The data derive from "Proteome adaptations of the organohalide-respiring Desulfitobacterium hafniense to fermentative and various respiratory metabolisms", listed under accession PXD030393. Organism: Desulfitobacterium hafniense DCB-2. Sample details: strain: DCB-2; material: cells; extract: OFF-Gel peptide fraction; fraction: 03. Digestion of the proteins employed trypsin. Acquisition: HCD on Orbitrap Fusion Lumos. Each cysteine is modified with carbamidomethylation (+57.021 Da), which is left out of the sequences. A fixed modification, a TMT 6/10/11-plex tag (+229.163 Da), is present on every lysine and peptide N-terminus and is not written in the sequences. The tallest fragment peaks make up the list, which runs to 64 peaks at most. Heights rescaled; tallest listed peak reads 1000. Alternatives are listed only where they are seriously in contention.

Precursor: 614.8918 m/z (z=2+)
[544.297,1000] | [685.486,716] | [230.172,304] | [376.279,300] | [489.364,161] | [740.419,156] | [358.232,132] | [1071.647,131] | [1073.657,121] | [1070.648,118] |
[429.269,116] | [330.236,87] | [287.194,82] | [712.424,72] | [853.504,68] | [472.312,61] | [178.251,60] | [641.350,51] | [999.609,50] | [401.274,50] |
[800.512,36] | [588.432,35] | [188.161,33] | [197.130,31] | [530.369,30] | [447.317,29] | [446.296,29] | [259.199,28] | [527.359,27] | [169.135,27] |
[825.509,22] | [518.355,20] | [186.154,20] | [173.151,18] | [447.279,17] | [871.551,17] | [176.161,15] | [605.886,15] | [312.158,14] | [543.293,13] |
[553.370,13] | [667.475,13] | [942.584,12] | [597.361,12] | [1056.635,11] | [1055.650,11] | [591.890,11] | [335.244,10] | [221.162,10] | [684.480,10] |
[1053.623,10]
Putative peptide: GAADPVIK
Assignment confidence: confident
Other possibilities: none
Molecular formula: C50[13C]8H99N11[15N]2O15
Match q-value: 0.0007
From protein: Peptide-binding protein (Dhaf_0254, B8G0Q3)
Marked peaks: 169.135 (internal PV-CO), 197.130 (internal PV), 230.172 (cleaved tag), 259.199 (a1), 287.194 (b1), 312.158 (internal DPV), 330.236 (a2), 358.232 (b2), 376.279 (y1), 401.274 (a3), 429.269 (b3), 489.364 (y2), 544.297 (b4), 588.432 (y3), 605.886 (precursor-H2O 2+), 641.350 (b5), 667.475 (y4-H2O), 685.486 (y4), 712.424 (a6), 740.419 (b6), 800.512 (y5), 825.509 (a7), 853.504 (b7), 871.551 (y6), 942.584 (y7)